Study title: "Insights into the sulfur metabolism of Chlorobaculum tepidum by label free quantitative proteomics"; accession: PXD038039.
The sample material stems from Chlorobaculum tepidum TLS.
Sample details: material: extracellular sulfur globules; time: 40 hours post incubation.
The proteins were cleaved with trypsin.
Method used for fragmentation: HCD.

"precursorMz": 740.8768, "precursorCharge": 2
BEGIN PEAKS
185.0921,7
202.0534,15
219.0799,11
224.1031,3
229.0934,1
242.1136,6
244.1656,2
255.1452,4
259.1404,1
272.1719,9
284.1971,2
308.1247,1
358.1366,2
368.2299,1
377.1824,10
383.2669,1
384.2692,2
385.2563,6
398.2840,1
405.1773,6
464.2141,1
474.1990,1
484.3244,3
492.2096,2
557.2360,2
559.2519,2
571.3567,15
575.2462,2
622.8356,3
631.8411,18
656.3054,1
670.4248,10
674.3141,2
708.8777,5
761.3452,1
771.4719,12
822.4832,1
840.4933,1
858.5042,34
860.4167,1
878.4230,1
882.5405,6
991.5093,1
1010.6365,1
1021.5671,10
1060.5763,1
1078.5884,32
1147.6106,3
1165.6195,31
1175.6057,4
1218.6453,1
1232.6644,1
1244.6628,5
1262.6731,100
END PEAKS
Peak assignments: [(185.0921, "int PS"), (219.0799, "b2"), (224.1031, "int PSG-H2O"), (242.1136, "int PSG"), (255.1452, "y2-NH3"), (272.1719, "y2"), (308.1247, "int SGY"), (368.2299, "y3-NH3"), (385.2563, "y3"), (405.1773, "int PSGY"), (484.3244, "y4"), (492.2096, "int PSGYS"), (559.2519, "b6-CH4SO"), (571.3567, "y5"), (622.8356, "y12-H2O++"), (631.8411, "y12++"), (670.4248, "y6"), (708.8777, "precursor-CH4SO++"), (771.4719, "y7"), (840.4933, "y8-H2O"), (858.5042, "y8"), (1021.5671, "y9"), (1060.5763, "y10-H2O"), (1078.5884, "y10"), (1147.6106, "y11-H2O"), (1165.6195, "y11"), (1244.6628, "y12-H2O"), (1262.6731, "y12")]
Sequence: AM[+15.9949]PSGYSTVSVLPR (confidence 99%)
Modified residues: oxidation on M2 | Chemical formula: C64H105N17O21S | Theoretical neutral mass: 1479.7392 Da | Precursor mass error: -0.1 ppm | Protein: Helicase HerA central domain-containing protein (CT1094, Q8KDF6) | Protein positions: 503-516 | Taxon: Chlorobaculum tepidum | Order taken from the database: A1-M2, P13-R14